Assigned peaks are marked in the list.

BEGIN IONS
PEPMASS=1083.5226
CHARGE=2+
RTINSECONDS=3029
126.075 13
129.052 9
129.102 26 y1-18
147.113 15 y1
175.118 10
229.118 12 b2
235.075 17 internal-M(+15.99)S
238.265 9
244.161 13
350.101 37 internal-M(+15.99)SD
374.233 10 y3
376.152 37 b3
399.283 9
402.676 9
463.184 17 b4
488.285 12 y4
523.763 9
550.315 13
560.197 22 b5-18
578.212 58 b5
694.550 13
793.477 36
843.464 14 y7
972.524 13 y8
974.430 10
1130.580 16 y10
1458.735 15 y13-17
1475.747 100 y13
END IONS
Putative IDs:
  DIM(+15.99)SDIPTFSAENLQNNLK: 99%
Modified residues: oxidation on M3
Formula: C92H148N24O34S
Mass error: -0.2 ppm
Matched intensity: 73%
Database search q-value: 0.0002
Precursor neutral mass: 2165.031 Da
Order not shown by the fragments: D1-I2, P7-F9, S10-A11, N13-Q15, N17-L18

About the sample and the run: The sample under study is from Arabidopsis thaliana. Protein cleavage by trypsin. MS instrument: Orbitrap Exploris 480 | fragmentation: HCD.